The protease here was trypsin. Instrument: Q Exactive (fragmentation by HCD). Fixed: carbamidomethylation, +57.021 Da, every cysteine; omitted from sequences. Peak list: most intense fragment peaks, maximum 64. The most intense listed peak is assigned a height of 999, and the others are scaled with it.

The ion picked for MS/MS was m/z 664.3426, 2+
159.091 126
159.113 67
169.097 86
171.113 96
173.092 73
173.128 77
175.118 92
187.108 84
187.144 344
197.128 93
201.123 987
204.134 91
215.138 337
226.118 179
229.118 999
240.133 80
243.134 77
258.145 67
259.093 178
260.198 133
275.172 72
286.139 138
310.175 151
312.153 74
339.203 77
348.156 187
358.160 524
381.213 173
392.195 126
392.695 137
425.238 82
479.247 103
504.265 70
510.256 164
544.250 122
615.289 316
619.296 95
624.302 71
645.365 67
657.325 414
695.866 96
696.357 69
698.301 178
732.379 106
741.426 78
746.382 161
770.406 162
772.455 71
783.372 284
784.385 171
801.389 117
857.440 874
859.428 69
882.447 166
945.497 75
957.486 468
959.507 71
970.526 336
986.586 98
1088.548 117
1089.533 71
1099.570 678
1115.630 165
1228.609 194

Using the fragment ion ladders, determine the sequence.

For precursor m/z 664.3426 and charge 2+: neutral mass 1326.671 Da.

Reading from the C-terminal end, the y series starts at water plus a proton (19.018):
y2 310.175: +291.157 = maybe K + Y; order not shown
y3 381.213: +71.038 = A
y4 510.256: +129.043 = E
y5 657.325: +147.069 = F
y6 770.406: +113.081 = L/I
y7 857.440: +87.034 = S
y8 970.526: +113.086 = L/I
y9 1099.570: +129.044 = E
y10 1228.609: +129.039 = E
End of the y ladder to MH+: 99.07 = V

The b-ion series, read from the N-terminus, with a start of 1.007 (one proton):
b2 229.118: +228.111 = maybe D + L/I, or E + V, or M + P; order not shown
b3 358.160: +129.042 = E

From these steps alone: VEELSLFEA[gap 291.157]. Each L may be isoleucine.

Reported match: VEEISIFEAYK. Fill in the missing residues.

- YK: calculated 291.158, observed 291.157
The peptide's calculated mass is 1326.671 Da.

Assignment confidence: 99%
Peak identities: 201.123 is a2 | 215.138 is internal EI-28 | 229.118 is b2 | 243.134 is internal EI | 259.093 is internal EE | 310.175 is y2 | 348.156 is internal FEA | 358.160 is b3 | 381.213 is y3 | 510.256 is y4 | 657.325 is y5 | 770.406 is y6 | 857.440 is y7 | 970.526 is y8 | 1099.570 is y9 | 1228.609 is y10
Looks chimeric with: HTSFAAVSVMPQIDEDIK (3+), giving 260.198 is y2 | 504.265 is y4 | 544.250 is b5 | 615.289 is b6 | 619.296 is y5 | 732.379 is y6 | 801.389 is b8 | 957.486 is y8